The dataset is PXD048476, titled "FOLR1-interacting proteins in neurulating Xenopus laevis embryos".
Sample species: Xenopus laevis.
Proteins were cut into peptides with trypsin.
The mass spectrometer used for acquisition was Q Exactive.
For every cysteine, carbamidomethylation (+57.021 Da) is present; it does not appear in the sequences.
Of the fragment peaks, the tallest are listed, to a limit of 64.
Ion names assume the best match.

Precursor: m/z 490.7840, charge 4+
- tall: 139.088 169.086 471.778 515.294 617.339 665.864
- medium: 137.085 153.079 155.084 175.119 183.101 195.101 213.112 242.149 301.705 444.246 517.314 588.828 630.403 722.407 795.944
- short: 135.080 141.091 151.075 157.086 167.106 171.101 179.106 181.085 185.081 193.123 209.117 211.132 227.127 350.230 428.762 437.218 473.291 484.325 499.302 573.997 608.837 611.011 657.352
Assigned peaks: 175.119 (y(1) +R) | 484.325 (y(4) +LPV) | 471.778 (y(9)(2+)) | 515.294 (y(10)(2+) +S) | 588.828 (y(11)(2+) +F) | 665.864 (y(13)(2+) +PG) | 444.246 (y(13)(3+)) | 722.407 (y(14)(2+) +L) | 795.944 (y(15)(2+) +F) | 242.149 (b(2) +IQ) | 517.314 (b(4) +KF) | 630.403 (b(5) +L) | 617.339 (b(12)(2+)) | 657.352 (y(13)-NH3(2+)) | 499.302 (b(4)-H2O)
Proposed sequence: IQKFLPGFSSGASRLPVR
ID confidence: confident, 99%
Formula: C90H146N26O23 | Theoretical neutral mass: 1959.1054 Da | Precursor error: +0.8 ppm | Matched intensity: 60% | Backbone bonds with an ion: 10 of 17